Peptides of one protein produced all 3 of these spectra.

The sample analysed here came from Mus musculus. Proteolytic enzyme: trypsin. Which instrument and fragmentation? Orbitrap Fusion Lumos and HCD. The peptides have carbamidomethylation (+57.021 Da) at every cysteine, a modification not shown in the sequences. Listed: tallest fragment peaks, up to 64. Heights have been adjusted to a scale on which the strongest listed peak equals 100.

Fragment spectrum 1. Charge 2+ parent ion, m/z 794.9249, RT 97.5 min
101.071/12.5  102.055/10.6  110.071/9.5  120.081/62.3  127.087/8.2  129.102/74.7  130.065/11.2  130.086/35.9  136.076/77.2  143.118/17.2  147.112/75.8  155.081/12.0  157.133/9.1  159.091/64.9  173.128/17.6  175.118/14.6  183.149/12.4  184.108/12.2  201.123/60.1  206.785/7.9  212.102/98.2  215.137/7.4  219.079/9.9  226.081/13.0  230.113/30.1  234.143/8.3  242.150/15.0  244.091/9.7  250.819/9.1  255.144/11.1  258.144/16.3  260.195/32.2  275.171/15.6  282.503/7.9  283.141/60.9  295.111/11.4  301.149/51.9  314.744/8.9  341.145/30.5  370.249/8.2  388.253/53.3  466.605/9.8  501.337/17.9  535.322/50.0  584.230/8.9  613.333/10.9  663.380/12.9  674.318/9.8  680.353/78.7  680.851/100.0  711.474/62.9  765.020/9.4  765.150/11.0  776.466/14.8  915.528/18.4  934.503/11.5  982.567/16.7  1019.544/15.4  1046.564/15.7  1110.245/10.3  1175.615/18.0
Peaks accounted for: y1 +K at 147.112, y2 +Q at 275.171, y3 +L at 388.253, y4 +L at 501.337, y6 +PL at 711.474, y8 +GM(ox) at 915.528, y9 +M at 1046.564, y10 +E at 1175.615, b3 +GAT at 230.113, b4 +A at 301.149, b7 +LEM at 674.318, y1-H2O at 129.102, y1-NH3 at 130.086, y2-NH3 at 258.144, y9-CH4SO at 982.567, b3-H2O at 212.102, b4-H2O at 283.141, a2 at 101.071, imm. E at 102.055
Proposed peptide: GATALEMGM(ox)PLLLQK, probability 95%
Likely also present: DIPNENELQFQIK, 2+, precursor 794.40. Ions: y2 at 260.195, y4 at 535.322, y5 at 663.380, y6 at 776.466, y8 at 1019.544

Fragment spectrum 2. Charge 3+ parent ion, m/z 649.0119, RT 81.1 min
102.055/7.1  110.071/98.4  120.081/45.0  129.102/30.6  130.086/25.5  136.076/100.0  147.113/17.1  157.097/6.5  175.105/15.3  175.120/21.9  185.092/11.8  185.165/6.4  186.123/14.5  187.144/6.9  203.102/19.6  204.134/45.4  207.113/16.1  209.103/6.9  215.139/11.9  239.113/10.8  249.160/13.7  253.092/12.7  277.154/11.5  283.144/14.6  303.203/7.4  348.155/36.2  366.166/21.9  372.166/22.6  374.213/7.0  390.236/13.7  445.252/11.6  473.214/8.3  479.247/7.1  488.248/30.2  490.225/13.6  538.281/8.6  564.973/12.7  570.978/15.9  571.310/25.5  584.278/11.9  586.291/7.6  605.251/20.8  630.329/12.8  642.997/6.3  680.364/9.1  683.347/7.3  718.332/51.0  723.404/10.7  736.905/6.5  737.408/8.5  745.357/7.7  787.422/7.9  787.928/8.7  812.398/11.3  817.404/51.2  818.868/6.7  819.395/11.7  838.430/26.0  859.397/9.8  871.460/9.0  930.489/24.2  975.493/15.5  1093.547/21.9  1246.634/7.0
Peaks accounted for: y1 +K at 147.113, y2 +G at 204.134, y3 +V at 303.203, y4 +S at 390.236, y7 +SFV at 723.404, y8 +D at 838.430, y9 +H at 975.493, y9^2 at 488.248, y12 +TAV at 1246.634, y13^2 +I at 680.364, y14^2 +L at 736.905, y15^2 +T at 787.422, y16^3 +H at 570.978, b3 +YAH at 372.166, b4 +T at 473.214, b5 +L at 586.291, b8 +ITA at 871.460, y1-H2O at 129.102, y1-NH3 at 130.086, y2-H2O at 186.123, y9-H2O^2 at 479.247, a2 at 207.113, precursor-H2O^3 at 642.997, int VG at 157.097, int TL-CO at 187.144, int AH at 209.103, int TL at 215.139, int HT at 239.113, int HD at 253.092, imm. H at 110.071, imm. F at 120.081, imm. Y at 136.076, y16^3+i at 571.310, y14^2+i at 737.408, y15^2+i at 787.928
Proposed peptide: YAHTLITAVHDSFVSVGK, probability 99%
Likely also present: TTYLVLDEADR, 2+, precursor 648.33. Ions: y1 at 175.120, b2 at 203.102, b3 at 366.166, y4 at 490.225, y5 at 605.251, y6 at 718.332, y7 at 817.404, y8 at 930.489, y9 at 1093.547

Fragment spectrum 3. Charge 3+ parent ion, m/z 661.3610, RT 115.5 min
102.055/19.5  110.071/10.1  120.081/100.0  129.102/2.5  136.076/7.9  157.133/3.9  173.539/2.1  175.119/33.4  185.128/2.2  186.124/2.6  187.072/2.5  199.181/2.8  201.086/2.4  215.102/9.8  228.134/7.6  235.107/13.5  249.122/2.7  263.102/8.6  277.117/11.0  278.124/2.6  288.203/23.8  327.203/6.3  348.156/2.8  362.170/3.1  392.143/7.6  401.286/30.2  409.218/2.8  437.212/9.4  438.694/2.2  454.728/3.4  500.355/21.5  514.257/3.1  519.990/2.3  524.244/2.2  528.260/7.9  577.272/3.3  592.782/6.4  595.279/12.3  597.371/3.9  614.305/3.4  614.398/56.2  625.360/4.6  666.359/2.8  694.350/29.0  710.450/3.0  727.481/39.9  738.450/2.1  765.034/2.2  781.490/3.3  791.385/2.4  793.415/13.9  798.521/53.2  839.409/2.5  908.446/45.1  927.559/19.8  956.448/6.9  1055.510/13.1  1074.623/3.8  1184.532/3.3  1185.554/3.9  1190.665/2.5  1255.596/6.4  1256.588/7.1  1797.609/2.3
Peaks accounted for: y1 +R at 175.119, y2 +I at 288.203, y3 +I at 401.286, y4 +V at 500.355, y5 +N at 614.398, y6 +L at 727.481, y7 +A at 798.521, y8 +E at 927.559, y9 +F at 1074.623, b2 +GE at 187.072, b4 +IH at 437.212, b5 +S at 524.244, b6 +A at 595.279, b7 +V at 694.350, b8 +V at 793.415, b9 +D at 908.446, b9^2 at 454.728, b10 +F at 1055.510, b10^2 at 528.260, b11^2 +E at 592.782, b12 +A at 1255.596, b15^2 +LNV at 791.385, y5-NH3 at 597.371, y6-NH3 at 710.450, y7-NH3 at 781.490, b6-H2O at 577.272, a4 at 409.218, a7 at 666.359, int AL-CO at 157.133, int AL at 185.128, int EA at 201.086, int VD at 215.102, int LN at 228.134, int DF-CO at 235.107, int FE-CO at 249.122, int DF at 263.102, int FE at 277.117, int LNV at 327.203, int FEA at 348.156, int VDF at 362.170, int DFE at 392.143, imm. E at 102.055, imm. H at 110.071, imm. F at 120.081
Proposed peptide: GEIHSAVVDFEALNVIIR, probability 99%

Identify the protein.
Telomere-associated protein RIF1 (Rif1, Q6PR54).